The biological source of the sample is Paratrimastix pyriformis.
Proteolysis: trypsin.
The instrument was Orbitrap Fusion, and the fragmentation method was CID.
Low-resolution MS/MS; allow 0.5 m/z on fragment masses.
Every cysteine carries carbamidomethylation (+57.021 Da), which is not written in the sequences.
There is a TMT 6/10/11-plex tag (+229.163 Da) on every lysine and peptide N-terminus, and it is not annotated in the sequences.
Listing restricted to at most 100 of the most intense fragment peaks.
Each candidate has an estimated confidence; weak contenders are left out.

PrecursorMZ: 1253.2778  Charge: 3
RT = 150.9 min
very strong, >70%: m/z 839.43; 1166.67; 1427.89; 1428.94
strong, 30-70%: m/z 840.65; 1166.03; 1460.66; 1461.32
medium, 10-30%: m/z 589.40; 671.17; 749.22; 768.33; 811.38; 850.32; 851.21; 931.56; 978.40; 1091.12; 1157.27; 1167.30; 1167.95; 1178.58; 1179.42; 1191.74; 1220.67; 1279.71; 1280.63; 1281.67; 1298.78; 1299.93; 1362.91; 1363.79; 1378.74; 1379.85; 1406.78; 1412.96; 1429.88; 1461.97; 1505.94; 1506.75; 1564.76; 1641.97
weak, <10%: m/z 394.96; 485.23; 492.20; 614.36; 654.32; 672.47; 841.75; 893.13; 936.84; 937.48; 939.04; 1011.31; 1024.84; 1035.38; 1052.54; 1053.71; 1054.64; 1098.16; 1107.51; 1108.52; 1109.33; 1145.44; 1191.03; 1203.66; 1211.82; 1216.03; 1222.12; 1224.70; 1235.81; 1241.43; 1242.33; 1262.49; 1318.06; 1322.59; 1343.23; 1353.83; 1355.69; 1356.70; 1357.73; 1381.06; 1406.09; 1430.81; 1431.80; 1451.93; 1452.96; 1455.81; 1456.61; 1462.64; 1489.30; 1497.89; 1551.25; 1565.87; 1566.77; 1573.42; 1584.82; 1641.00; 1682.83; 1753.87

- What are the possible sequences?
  {"IAAEGPAPPPPAEPPCLGELWVTAEQTGTDDDAR": 0.99}

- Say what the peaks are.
  m/z 485.23: b3
m/z 614.36: b4
m/z 749.22: y7
m/z 839.43: b7 or y15^2
m/z 850.32: y8
m/z 851.21: y8 13C
m/z 978.40: y9
m/z 1107.51: y10
m/z 1157.27: y21-H2O^2
m/z 1166.03: y21^2
m/z 1178.58: y11
m/z 1191.03: b21^2
m/z 1279.71: y12
m/z 1280.63: y12 13C
m/z 1298.78: b12
m/z 1299.93: b12 13C
m/z 1378.74: y13
m/z 1379.85: y13 13C
m/z 1427.89: b13
m/z 1428.94: b13 13C
m/z 1460.66: y27^2
m/z 1564.76: y14
m/z 1565.87: y14 13C
m/z 1641.97: b30^2